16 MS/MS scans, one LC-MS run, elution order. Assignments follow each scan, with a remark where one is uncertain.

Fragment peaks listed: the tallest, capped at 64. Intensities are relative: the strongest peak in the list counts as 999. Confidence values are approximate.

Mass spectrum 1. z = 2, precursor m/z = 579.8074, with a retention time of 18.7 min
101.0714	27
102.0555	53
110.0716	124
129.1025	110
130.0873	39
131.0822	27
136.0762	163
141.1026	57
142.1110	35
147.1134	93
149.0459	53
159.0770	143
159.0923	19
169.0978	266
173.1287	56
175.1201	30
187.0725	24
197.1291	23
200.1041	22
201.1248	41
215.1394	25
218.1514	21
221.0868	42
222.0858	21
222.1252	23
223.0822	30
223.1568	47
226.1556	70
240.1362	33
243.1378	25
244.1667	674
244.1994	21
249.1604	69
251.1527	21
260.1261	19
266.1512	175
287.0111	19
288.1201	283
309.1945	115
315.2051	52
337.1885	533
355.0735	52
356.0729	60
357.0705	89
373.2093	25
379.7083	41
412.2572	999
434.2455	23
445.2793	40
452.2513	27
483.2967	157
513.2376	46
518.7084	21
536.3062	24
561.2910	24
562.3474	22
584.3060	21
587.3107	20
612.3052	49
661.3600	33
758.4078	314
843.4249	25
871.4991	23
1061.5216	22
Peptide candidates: {"TGEIPTDAQVK": "99%"}
Chemical formula: C49H83N13O19 | Mass error: +6.4 ppm | Source protein: Citrate synthase, mitochondrial (CIT1, P00890)
Marked peaks: 147.1134 y1; 445.2793 y4; 661.3600 y6; 758.4078 y7; 379.7083 y7^2; 871.4991 y8; 159.0770 b2; 288.1201 b3; 129.1025 y1-18; 130.0873 y1-17; 131.0822 a2; 260.1261 a3; 101.0714 Imm-Q; 102.0555 Imm-E

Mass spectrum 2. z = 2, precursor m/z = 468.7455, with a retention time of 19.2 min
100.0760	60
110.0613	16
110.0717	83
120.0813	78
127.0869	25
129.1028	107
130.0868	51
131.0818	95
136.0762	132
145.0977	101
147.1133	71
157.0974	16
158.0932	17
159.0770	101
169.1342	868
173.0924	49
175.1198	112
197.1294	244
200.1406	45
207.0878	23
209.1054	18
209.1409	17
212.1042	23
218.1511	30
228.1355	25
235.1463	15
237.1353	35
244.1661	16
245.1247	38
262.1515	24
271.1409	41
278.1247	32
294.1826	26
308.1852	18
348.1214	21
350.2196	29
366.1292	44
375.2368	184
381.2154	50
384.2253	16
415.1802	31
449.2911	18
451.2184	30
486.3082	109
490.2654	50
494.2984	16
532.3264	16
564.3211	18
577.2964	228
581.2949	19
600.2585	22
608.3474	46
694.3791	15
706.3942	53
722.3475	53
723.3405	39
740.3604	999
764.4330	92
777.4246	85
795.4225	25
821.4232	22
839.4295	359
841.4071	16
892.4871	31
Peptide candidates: {"PVYSDISR": "99%"}
Chemical formula: C41H65N11O14 | Mass error: +5.5 ppm | Source protein: Non-selective voltage-gated ion channel 1 (POR1, P04840)
Marked peaks: 175.1198 y1; 262.1515 y2; 375.2368 y3; 490.2654 y4; 577.2964 y5; 740.3604 y6; 839.4295 y7; 197.1294 b2; 158.0932 y1-17; 245.1247 y2-17; 722.3475 y6-18; 723.3405 y6-17; 821.4232 y7-18; 169.1342 a2; 348.1214 int. YSD-18; 366.1292 int. YSD; 136.0762 Imm-Y

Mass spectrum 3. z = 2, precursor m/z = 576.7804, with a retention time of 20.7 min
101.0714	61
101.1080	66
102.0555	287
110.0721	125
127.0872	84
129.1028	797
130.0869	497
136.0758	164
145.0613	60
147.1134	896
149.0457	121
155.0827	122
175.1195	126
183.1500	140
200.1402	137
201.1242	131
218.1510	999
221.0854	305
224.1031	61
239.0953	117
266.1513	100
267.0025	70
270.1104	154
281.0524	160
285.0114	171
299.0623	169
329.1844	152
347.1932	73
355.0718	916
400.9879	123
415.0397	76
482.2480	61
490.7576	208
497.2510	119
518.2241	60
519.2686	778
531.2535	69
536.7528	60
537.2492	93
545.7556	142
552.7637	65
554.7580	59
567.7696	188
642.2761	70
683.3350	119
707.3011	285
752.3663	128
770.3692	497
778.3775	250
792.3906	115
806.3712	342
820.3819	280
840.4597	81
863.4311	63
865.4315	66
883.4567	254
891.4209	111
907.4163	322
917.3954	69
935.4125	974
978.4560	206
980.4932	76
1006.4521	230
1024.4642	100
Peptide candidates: no confident match

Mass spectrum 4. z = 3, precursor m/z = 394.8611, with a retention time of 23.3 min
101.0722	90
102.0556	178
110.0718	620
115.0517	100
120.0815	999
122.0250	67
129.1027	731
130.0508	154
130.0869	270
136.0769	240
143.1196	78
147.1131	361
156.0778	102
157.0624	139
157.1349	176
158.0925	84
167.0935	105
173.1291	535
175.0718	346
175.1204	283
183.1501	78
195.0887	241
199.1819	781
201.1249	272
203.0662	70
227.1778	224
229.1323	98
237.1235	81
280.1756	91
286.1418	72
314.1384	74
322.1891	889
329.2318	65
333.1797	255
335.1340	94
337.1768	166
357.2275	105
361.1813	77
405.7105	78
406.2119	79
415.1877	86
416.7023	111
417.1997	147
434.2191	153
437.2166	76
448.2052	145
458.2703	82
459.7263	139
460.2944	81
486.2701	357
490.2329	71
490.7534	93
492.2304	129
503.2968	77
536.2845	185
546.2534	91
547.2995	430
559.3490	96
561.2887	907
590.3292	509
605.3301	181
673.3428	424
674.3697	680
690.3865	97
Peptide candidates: {"DSLGHHVDFR": "99%"}
Chemical formula: C51H75N17O16 | Mass error: +3.1 ppm | Source protein: Heat shock protein 78, mitochondrial (HSP78, P33416)
Marked peaks: 175.1204 y1; 322.1891 y2; 437.2166 y3; 536.2845 y4; 673.3428 y5; 337.1768 y5^2; 405.7105 y6^2; 434.2191 y7^2; 490.7534 y8^2; 203.0662 b2; 158.0925 y1-17; 492.2304 b5-18; 175.0718 a2; 110.0718 Imm-H; 120.0815 Imm-F; 406.2119 y6^2 isotope

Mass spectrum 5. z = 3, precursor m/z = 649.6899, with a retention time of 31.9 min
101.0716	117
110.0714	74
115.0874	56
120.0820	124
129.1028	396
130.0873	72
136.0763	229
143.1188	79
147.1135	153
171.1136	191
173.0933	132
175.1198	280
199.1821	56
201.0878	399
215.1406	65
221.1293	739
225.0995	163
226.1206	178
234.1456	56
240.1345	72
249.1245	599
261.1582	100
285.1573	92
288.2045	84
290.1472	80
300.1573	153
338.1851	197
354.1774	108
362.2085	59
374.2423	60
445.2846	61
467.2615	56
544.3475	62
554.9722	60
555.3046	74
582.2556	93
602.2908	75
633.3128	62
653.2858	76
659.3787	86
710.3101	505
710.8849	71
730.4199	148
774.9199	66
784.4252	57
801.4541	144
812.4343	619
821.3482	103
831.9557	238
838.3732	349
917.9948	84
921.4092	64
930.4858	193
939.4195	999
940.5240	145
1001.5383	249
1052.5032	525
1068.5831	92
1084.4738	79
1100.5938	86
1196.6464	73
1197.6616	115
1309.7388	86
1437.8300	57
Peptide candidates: {"IGNPQQLQQKPLTYYR": "99%"}
Chemical formula: C88H139N25O25 | Mass error: +5.4 ppm | Source protein: Alanine aminotransferase, mitochondrial (ALT1, P52893)
Marked peaks: 175.1198 y1; 338.1851 y2; 602.2908 y4; 812.4343 y6; 940.5240 y7; 1068.5831 y8; 1196.6464 y9; 1309.7388 y10; 831.9557 y13^2; 554.9722 y13^3; 171.1136 b2; 285.1573 b3; 710.8849 y11-17^2; 774.9199 y12-17^2; 143.1188 a2; 354.1774 int. PQQ; 467.2615 int. PQQL; 101.0716 Imm-Q; 136.0763 Imm-Y; 555.3046 y13^3 isotope

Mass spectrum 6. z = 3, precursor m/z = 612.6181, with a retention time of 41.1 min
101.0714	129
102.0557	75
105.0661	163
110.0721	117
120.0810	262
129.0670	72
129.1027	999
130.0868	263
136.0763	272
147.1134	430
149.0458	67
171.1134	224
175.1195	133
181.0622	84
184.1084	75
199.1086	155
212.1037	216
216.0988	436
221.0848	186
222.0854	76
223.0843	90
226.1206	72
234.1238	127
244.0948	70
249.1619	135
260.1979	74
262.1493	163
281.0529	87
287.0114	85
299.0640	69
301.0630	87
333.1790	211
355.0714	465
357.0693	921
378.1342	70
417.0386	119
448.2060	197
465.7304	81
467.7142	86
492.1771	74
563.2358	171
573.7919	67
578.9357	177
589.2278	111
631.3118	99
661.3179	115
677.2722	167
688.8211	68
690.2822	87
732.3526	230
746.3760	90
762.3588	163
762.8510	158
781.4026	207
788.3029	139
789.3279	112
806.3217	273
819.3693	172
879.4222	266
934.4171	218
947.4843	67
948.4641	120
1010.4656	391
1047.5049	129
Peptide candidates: {"TPNFDDVLKENN[Deamidated]DADK": "95%"}
Chemical formula: C77H118N20O32 | Mass error: +5.6 ppm | Source protein: Cytochrome b-c1 complex subunit Rieske, mitochondrial (RIP1, P08067)
Marked peaks: 147.1134 y1; 333.1790 y3; 448.2060 y4; 563.2358 y5; 677.2722 y6; 806.3217 y7; 934.4171 y8; 467.7142 y8^2; 1047.5049 y9; 573.7919 y10^2; 631.3118 y11^2; 688.8211 y12^2; 762.3588 y13^2; 819.3693 y14^2; 578.9357 y15^3; 199.1086 b2; 690.2822 b6; 129.1027 y1-18; 130.0868 y1-17; 788.3029 y7-18; 171.1134 a2; 378.1342 int. FDD; 492.1771 int. NFDD; 589.2278 int. PNFDD; 102.0557 Imm-E; 120.0810 Imm-F

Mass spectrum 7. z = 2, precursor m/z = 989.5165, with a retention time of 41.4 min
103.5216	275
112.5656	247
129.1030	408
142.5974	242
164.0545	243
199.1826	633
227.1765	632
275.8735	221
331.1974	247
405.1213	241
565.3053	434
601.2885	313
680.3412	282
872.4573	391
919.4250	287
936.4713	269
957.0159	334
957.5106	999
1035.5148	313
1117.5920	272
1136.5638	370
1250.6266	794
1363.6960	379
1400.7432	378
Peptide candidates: {"ILESATLNTVQQDGIM[Oxidation]TK": "90%"}
Chemical formula: C83H144N22O31S | Mass error: +4.8 ppm | Source protein: Isocitrate dehydrogenase [NADP], mitochondrial (IDP1, P21954)
Marked peaks: 565.3053 y5; 680.3412 y6; 1035.5148 y9; 1136.5638 y10; 1250.6266 y11; 1363.6960 y12; 227.1765 b2; 129.1030 y1-18; 331.1974 y3-64; 872.4573 y8-64; 919.4250 y8-17; 1400.7432 y13-64; 199.1826 a2

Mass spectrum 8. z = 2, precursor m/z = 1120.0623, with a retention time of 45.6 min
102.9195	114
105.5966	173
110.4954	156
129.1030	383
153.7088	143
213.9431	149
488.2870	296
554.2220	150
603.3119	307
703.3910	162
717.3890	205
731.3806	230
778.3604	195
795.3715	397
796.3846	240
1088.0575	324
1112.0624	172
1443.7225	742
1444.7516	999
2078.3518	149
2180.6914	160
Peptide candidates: {"KYM[Oxidation]DQLPVSSELDIDQNVK selected as M+1": "60%"}
Marked peaks: 488.2870 y4; 603.3119 y5; 1443.7225 y13; 554.2220 b4; 795.3715 b6; 129.1030 y1-18

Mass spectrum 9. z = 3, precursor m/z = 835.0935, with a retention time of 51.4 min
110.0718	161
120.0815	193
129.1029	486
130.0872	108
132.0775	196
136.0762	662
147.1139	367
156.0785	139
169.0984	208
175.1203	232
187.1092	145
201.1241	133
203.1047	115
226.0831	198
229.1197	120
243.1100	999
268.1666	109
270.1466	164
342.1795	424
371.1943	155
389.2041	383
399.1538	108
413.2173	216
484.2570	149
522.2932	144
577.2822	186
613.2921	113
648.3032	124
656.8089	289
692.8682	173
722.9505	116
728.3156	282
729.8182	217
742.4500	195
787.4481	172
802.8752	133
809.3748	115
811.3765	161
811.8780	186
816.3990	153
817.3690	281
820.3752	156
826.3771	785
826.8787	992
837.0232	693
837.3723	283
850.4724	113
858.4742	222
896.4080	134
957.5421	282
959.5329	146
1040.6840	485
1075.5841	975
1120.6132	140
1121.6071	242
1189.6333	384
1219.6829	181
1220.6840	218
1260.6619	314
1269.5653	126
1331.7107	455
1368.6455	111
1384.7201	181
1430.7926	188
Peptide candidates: {"KGSVTSVQAVYVPADDLTDPAPATT": "60%"}
Marked peaks: 389.2041 y4; 787.4481 b8; 858.4742 b9; 957.5421 b10; 1120.6132 b11; 1219.6829 b12; 203.1047 y2-18; 371.1943 y4-18; 169.0984 b2-17; 136.0762 Imm-Y; 1220.6840 b12 isotope

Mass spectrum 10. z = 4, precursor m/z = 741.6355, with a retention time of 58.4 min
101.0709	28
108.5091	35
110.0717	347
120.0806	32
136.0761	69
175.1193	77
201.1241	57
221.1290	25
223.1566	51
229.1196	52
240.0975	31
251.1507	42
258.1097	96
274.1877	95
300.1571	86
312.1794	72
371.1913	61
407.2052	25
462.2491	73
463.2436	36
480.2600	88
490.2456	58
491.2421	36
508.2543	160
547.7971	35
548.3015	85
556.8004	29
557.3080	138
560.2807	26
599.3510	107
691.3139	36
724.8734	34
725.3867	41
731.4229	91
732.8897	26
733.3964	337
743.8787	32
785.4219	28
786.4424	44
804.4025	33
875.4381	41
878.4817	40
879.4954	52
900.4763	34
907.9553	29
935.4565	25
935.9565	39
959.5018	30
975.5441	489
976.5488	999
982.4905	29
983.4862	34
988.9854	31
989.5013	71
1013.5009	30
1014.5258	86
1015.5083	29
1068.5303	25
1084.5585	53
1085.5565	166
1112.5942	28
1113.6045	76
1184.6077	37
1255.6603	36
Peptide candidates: {"ERPVTVNGQIVSRPMM[Oxidation]YLALTYDHR selected as M+1": "40%", "ERPVTVNGQIVSRPM[Oxidation]MYLALTYDHR selected as M+1": "30%", "ERPVTVN[Deamidated]GQIVSRPM[Oxidation]MYLALTYDHR": "10%"}
Marked peaks for the leading candidate: 175.1193 y1; 312.1794 y2; 691.3139 y5; 804.4025 y6; 875.4381 y7; 547.7971 b10^2; 982.4905 y16-18^2; 725.3867 precursor-64^4; 101.0709 Imm-Q; 110.0717 Imm-H; 136.0761 Imm-Y; 548.3015 b10^2 isotope

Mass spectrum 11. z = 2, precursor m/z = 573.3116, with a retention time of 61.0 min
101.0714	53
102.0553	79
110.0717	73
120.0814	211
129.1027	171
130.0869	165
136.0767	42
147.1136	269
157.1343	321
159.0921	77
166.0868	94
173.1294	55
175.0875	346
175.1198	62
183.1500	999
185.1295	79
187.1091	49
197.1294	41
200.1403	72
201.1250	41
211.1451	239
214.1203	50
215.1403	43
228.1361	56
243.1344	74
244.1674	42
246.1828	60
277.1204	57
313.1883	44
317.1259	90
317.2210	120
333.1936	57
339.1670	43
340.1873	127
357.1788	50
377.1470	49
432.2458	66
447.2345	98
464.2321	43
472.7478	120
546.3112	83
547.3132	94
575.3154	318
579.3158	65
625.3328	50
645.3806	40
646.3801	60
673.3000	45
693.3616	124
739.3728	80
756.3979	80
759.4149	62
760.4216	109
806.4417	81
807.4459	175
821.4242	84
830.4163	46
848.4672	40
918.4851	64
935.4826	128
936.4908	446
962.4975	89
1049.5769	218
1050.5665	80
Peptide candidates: {"PIELNFDAVK": "90%"}
Chemical formula: C53H84N12O16 | Mass error: -3.6 ppm | Source protein: Cytochrome b-c1 complex subunit 2, mitochondrial (QCR2, P07257)
Marked peaks: 147.1136 y1; 246.1828 y2; 317.2210 y3; 432.2458 y4; 579.3158 y5; 693.3616 y6; 806.4417 y7; 935.4826 y8; 211.1451 b2; 340.1873 b3; 129.1027 y1-18; 130.0869 y1-17; 183.1500 a2; 339.1670 int. ELN-18; 357.1788 int. ELN; 377.1470 int. NFD; 102.0553 Imm-E; 120.0814 Imm-F

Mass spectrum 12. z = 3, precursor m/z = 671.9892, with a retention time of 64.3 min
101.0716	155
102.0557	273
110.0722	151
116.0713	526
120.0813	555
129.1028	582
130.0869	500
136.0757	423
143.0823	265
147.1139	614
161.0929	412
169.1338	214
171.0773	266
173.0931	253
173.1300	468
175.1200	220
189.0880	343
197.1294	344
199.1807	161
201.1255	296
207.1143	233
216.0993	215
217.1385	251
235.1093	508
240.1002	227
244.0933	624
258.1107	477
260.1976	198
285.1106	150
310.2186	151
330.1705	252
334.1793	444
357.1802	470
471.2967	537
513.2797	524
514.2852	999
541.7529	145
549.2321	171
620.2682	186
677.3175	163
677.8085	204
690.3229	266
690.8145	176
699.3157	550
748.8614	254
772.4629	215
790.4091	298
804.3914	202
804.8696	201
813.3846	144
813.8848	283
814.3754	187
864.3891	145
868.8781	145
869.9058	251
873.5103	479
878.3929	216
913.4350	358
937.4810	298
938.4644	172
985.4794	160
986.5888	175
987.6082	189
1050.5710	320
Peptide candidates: {"STSIEVPPMAESLTEGSLK and a potassium ion in place of a proton (+37.956 Da), position not fixed by the fragments": "40%"}
Marked peaks: 147.1139 y1; 260.1976 y2; 699.3157 y13^2; 748.8614 y14^2; 813.3846 y15^2; 869.9058 y16^2; 913.4350 y17^2; 189.0880 b2; 129.1028 y1-18; 130.0869 y1-17; 690.3229 y13-18^2; 690.8145 y13-17^2; 804.8696 y15-17^2; 171.0773 b2-18; 258.1107 b3-18; 161.0929 a2; 102.0557 Imm-E

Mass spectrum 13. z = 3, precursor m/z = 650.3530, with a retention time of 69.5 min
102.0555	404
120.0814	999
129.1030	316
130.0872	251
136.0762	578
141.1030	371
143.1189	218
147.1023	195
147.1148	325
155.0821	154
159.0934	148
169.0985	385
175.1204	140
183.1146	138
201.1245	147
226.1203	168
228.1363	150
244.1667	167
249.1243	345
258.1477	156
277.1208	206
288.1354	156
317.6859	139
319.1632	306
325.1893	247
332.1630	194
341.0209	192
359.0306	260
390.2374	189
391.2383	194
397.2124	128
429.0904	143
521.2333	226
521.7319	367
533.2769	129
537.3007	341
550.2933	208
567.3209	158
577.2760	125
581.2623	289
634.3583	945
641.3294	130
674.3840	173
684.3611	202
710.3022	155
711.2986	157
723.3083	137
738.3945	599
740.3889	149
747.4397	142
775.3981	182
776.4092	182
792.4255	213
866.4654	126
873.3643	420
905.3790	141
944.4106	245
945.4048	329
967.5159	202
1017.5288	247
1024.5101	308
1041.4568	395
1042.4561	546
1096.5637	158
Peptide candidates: {"ISSPAEVLSTSEIPFSGVK selected as M+1": "90%"}
Chemical formula: C87H142N20O30 | Source protein: Homoaconitase, mitochondrial (LYS4, P49367)
Marked peaks: 147.1148 y1; 390.2374 y4; 537.3007 y5; 634.3583 y6; 317.6859 y6^2; 747.4397 y7; 201.1245 b2; 684.3611 b7; 129.1030 y1-18; 130.0872 y1-17; 738.3945 y14-17^2; 183.1146 b2-18; 866.4654 b9-18; 967.5159 b10-18; 332.1630 int. PFS; 397.2124 int. PAEV; 102.0555 Imm-E; 120.0814 Imm-F

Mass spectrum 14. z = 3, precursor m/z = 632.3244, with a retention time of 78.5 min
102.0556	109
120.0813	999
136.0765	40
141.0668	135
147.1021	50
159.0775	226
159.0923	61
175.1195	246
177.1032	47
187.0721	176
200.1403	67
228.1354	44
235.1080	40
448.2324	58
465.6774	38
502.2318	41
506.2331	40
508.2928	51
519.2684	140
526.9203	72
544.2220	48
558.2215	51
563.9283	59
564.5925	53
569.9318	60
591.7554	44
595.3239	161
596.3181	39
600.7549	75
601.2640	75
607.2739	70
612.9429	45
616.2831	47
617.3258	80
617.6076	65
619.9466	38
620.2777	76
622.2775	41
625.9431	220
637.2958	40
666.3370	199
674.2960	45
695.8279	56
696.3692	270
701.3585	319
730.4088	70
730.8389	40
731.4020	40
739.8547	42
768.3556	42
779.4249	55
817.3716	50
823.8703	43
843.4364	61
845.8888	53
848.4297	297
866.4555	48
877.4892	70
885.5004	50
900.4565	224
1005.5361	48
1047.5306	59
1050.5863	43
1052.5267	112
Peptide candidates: {"RQTISN[Deamidated]FFGFTSSFVR": "90%", "RQ[Deamidated]TISNFFGFTSSFVR": "5%"}
Chemical formula: C87H127N23O25 | Mass error: +7.4 ppm | Source protein: Mitochondrial import receptor subunit TOM22 (TOM22, P49334)
Marked peaks for the leading candidate: 175.1195 y1; 508.2928 y4; 595.3239 y5; 696.3692 y6; 843.4364 y7; 900.4565 y8; 1047.5306 y9; 701.3585 b6; 848.4297 b7; 1052.5267 b9; 235.1080 int. SF; 120.0813 Imm-F

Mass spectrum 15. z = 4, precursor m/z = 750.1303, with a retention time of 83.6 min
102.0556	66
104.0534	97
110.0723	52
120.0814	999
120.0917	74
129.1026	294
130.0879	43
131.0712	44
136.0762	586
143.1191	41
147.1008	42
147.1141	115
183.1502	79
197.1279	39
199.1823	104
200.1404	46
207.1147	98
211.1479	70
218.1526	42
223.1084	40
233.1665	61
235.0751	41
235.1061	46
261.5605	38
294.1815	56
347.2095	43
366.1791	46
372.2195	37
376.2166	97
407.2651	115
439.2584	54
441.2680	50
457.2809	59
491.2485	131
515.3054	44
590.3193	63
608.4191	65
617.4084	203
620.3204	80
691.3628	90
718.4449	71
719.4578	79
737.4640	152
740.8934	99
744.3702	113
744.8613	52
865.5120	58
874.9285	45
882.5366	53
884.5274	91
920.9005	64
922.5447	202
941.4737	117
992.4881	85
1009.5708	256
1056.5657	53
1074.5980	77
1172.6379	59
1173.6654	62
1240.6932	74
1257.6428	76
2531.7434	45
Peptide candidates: {"GLKPIVEFMSFNFSM[Oxidation]QAIDHVVN[Deamidated]SAAK": "90%"}
Chemical formula: C135H209N33O40S2 | Mass error: +4.8 ppm | Source protein: Pyruvate dehydrogenase E1 component subunit beta, mitochondrial (PDB1, P32473)
Marked peaks: 147.1141 y1; 218.1526 y2; 376.2166 y4; 491.2485 y5; 590.3193 y6; 941.4737 y9; 744.3702 y14^2; 874.9285 y16^2; 608.4191 b6; 737.4640 b7; 884.5274 b8; 129.1026 y1-18; 130.0879 y1-17; 200.1404 y2-18; 719.4578 b7-18; 143.1191 a2; 366.1791 int. IDH; 439.2584 int. PIVE; 102.0556 Imm-E; 104.0534 Imm-M; 110.0723 Imm-H; 120.0814 Imm-F

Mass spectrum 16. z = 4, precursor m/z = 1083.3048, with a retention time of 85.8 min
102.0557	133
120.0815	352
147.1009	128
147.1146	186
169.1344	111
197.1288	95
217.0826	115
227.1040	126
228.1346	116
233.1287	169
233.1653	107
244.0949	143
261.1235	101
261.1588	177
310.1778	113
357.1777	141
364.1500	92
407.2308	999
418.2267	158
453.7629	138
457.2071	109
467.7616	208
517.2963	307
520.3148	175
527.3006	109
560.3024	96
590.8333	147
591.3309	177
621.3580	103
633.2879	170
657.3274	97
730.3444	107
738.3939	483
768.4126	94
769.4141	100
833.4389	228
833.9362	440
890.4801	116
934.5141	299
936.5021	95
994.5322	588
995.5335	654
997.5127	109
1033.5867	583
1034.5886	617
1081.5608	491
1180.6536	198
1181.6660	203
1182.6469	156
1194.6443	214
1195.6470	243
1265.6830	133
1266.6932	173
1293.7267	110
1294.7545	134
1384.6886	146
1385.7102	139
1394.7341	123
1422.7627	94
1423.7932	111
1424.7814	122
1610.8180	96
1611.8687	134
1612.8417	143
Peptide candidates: {"AAIRDPNPVVFLENELLYGESFEISEEALSPEFTLPYK selected as M+3": "70%", "AAIRDPNPVVFLEN[Deamidated]ELLYGESFEISEEALSPEFTLPYK selected as M+2": "25%"}
Source protein: Pyruvate dehydrogenase E1 component subunit beta, mitochondrial (PDB1, P32473)
Marked peaks for the leading candidate: 147.1146 y1; 310.1778 y2; 407.2308 y3; 520.3148 y4; 621.3580 y5; 994.5322 y8; 1081.5608 y9; 1194.6443 y10; 1265.6830 y11; 1394.7341 y12; 1610.8180 y14; 527.3006 b5; 738.3939 b7; 418.2267 b8^2; 934.5141 b9; 467.7616 b9^2; 1033.5867 b10; 517.2963 b10^2; 1180.6536 b11; 590.8333 b11^2; 1293.7267 b12; 833.4389 b15^2; 169.1344 int. PV-28; 197.1288 int. PV; 217.0826 int. ES; 227.1040 int. PE; 233.1287 int. PY-28; 233.1653 int. FL-28; 244.0949 int. EN; 261.1235 int. PY; 261.1588 int. FL; 357.1777 int. LEN; 364.1500 int. ESF; 102.0557 Imm-E; 120.0815 Imm-F; 591.3309 b11^2 isotope; 833.9362 b15^2 isotope; 995.5335 y8 isotope; 1034.5886 b10 isotope; 1181.6660 b11 isotope; 1195.6470 y10 isotope; 1266.6932 y11 isotope

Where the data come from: Taxon: Saccharomyces cerevisiae. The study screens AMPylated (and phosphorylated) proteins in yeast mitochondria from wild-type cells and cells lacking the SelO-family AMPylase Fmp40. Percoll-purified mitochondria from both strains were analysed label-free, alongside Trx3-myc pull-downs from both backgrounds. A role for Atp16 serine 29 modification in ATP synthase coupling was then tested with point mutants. Recorded for this sample: material: mitochondria; genotype: fmp40 deletion; method: Orbitrap Exploris 480, DDA positive mode. The protease here was trypsin. Tandem mass spectra were obtained by HCD.